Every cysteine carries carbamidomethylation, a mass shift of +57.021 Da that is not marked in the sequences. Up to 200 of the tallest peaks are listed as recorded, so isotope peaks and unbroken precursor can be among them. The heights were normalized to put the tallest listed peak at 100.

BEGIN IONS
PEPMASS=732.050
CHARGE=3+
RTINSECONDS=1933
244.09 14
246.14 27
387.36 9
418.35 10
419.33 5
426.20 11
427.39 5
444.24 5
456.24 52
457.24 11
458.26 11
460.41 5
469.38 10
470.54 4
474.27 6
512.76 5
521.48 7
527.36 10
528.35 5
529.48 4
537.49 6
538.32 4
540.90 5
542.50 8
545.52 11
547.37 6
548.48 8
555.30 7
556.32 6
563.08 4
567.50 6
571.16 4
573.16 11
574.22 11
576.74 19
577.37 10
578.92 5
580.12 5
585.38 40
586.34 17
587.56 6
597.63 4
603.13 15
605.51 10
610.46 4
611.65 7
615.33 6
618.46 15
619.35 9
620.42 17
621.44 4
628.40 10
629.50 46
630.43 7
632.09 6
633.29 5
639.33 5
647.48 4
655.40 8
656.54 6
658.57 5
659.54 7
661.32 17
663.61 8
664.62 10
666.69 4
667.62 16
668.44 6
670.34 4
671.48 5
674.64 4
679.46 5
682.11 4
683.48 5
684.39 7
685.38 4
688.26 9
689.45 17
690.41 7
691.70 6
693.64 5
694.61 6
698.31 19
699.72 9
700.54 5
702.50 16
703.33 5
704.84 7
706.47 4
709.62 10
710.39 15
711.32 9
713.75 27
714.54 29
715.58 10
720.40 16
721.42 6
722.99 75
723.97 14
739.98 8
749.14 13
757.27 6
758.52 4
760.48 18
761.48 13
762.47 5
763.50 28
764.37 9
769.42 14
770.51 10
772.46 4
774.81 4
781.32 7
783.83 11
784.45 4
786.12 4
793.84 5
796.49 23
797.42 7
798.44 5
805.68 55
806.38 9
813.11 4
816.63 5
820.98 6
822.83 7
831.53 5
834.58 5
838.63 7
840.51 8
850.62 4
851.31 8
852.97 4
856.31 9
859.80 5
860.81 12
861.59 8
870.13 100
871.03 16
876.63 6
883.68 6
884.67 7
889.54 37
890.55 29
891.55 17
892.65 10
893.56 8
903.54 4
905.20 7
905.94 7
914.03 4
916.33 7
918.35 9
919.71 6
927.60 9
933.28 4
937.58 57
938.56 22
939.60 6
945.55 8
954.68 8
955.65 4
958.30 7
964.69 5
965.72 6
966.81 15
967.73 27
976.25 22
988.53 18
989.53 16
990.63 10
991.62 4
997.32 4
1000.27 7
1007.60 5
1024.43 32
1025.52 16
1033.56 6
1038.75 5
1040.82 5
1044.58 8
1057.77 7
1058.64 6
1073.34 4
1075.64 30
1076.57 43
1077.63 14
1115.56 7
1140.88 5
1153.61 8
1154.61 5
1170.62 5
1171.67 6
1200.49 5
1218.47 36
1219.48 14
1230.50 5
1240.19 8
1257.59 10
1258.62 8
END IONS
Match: GRTLVTPASASESPAALEPDPK, 99%
Molecular formula: C94H156N26O34
Theoretical neutral mass: 2193.1277 Da
Explained intensity: 28%
Cleavages seen: 13 of 21
Organism: Rattus norvegicus
Neutral mass: 2193.128 Da
Order not shown by the fragments: G1-V5, P7-A8, S9-A10, P19-D20, P21-K22
Matched peaks: 244.09 y2 | 456.24 y4 | 457.24 y4 M+1 | 527.36 b5 | 585.38 y5 | 586.34 y5 M+1 | 628.40 b6 | 629.50 b13^2 | 698.31 y6 | 749.14 b16^2 | 769.42 y7 | 783.83 y16^2 | 796.49 b8 | 797.42 b8 M+1 | 805.68 b17^2 | 840.51 y8 | 870.13 b18^2 | 937.58 y9 | 938.56 y9 M+1 | 954.68 b10 | 955.65 b10 M+1 | 976.25 b20^2 | 1024.43 y10 or b21^2 | 1153.61 y11 | 1154.61 y11 M+1 | 1170.62 b12 | 1257.59 b13 | 1258.62 b13 M+1

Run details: Material from Rattus norvegicus was analysed. Enzyme used for proteolysis: trypsin. Instrument | LTQ Orbitrap Velos. MS2 resolution: low (0.5 m/z tolerance).